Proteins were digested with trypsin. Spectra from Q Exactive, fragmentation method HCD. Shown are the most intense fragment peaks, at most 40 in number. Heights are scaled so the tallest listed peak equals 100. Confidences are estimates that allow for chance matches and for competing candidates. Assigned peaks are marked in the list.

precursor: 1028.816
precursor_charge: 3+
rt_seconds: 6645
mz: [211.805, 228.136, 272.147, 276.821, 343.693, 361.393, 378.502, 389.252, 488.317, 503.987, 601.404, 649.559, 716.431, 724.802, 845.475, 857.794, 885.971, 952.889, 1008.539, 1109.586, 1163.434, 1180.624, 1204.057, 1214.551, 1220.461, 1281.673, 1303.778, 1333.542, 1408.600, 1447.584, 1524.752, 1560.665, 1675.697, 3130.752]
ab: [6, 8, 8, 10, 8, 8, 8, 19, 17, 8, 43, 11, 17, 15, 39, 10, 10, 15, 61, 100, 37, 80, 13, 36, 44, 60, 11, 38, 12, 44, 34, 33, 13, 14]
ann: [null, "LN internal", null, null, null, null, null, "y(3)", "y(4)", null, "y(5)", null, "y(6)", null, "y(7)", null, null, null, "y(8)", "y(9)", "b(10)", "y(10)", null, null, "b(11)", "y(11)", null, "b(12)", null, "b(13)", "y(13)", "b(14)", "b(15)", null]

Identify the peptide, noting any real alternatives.
AGMEEDHTYEGLNIDQTATYEDIVTLR - 99%

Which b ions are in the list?
b10, b11, b12, b13, b14 and b15.

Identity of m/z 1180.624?
That's y(10) at m/z 1180.624, in other words the last 10 residues (ATYEDIVTLR), charge 1+.